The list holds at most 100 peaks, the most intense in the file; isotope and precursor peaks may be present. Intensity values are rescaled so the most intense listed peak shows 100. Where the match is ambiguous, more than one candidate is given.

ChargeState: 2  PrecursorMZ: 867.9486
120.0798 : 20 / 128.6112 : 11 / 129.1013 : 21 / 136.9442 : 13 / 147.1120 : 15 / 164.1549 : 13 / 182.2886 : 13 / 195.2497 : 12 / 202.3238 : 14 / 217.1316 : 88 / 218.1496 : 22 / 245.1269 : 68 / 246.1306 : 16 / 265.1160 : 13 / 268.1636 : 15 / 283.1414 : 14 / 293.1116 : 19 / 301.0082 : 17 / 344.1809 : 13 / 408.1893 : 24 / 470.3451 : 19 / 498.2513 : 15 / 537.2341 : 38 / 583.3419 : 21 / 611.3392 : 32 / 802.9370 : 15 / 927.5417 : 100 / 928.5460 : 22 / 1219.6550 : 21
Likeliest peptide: GDVPFYEPGITELVAK, 90%
Mods: none
Chemical formula: C81H123N17O25
Backbone bonds with an ion: 4 of 15
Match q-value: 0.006
Taxon: Nitrospira moscoviensis
Observed mass: 1733.883 Da
Ion assignments: y9 at 927.5417, int. PFYE at 537.2341, int. PGITEL at 611.3392, int. PFY at 408.1893, y9 13C at 928.5460, y2 at 218.1496, y1-18 at 129.1013, y11 at 1219.6550, Imm-F at 120.0798, int. PGI at 268.1636, y1 at 147.1120, int. ITE at 344.1809

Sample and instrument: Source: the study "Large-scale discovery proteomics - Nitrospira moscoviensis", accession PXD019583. The biological source of the sample is Nitrospira moscoviensis. Sample details: run type: fraction series; strain: M-1; genome: NZ_CP011801.1; material: cells; medium: NOB mineral salts medium with nitrite; setting: membrane bioreactor, steady state; extract: soluble protein fraction, high pH reversed-phase fractionated; fraction: high pH fraction 4. The protein sample was treated with trypsin for digestion. The instrument used was Q Exactive.